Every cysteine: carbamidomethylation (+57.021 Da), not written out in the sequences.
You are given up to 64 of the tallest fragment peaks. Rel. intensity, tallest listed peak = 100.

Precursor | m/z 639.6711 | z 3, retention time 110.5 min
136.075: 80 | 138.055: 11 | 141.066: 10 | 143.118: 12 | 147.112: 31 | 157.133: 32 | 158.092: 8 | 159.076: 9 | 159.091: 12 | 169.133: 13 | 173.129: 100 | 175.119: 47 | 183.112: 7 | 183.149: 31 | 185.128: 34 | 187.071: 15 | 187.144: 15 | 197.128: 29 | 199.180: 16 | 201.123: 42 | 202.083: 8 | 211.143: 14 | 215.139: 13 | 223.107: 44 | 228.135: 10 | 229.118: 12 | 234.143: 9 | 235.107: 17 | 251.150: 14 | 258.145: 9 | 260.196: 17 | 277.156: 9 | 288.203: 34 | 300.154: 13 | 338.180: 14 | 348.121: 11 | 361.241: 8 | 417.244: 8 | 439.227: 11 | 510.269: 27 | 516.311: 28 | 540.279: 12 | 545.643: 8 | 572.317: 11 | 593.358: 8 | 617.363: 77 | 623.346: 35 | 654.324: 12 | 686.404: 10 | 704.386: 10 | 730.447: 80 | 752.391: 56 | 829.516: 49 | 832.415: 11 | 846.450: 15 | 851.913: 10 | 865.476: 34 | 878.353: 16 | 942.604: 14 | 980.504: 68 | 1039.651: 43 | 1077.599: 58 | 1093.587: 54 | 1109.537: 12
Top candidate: AM(ox)EEVSNTPLVLTVELR [secure]
Calculated mass: 1915.9925 Da; Organism: Mytilus edulis; Observed mass: 1915.991 Da
Explained peaks:
136.075: 80 [?] | 138.055: 11 [?] | 141.066: 10 [?] | 143.118: 12 [?] | 147.112: 31 [?] | 157.133: 32 [?] | 158.092: 8 [y(1)-17] | 159.076: 9 [?] | 159.091: 12 [?] | 169.133: 13 [?] | 173.129: 100 [?] | 175.119: 47 [y(1)] | 183.112: 7 [?] | 183.149: 31 [?] | 185.128: 34 [?] | 187.071: 15 [?] | 187.144: 15 [?] | 197.128: 29 [?] | 199.180: 16 [?] | 201.123: 42 [?] | 202.083: 8 [?] | 211.143: 14 [?] | 215.139: 13 [?] | 223.107: 44 [?] | 228.135: 10 [?] | 229.118: 12 [?] | 234.143: 9 [?] | 235.107: 17 [?] | 251.150: 14 [?] | 258.145: 9 [?] | 260.196: 17 [?] | 277.156: 9 [?] | 288.203: 34 [y(2)] | 300.154: 13 [?] | 338.180: 14 [?] | 348.121: 11 [b(3)] | 361.241: 8 [?] | 417.244: 8 [y(3)] | 439.227: 11 [?] | 510.269: 27 [?] | 516.311: 28 [y(4)] | 540.279: 12 [?] | 545.643: 8 [?] | 572.317: 11 [?] | 593.358: 8 [?] | 617.363: 77 [y(5)] | 623.346: 35 [?] | 654.324: 12 [?] | 686.404: 10 [?] | 704.386: 10 [?] | 730.447: 80 [y(6)] | 752.391: 56 [?] | 829.516: 49 [y(7)] | 832.415: 11 [?] | 846.450: 15 [?] | 851.913: 10 [?] | 865.476: 34 [?] | 878.353: 16 [b(8)] | 942.604: 14 [y(8)] | 980.504: 68 [?] | 1039.651: 43 [y(9)] | 1077.599: 58 [?] | 1093.587: 54 [?] | 1109.537: 12 [?]

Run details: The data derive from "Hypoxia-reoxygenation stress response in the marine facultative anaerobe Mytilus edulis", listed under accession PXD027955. The material is from Mytilus edulis. Peptides were generated by digestion with trypsin. Measurements were performed with Q Exactive as the instrument.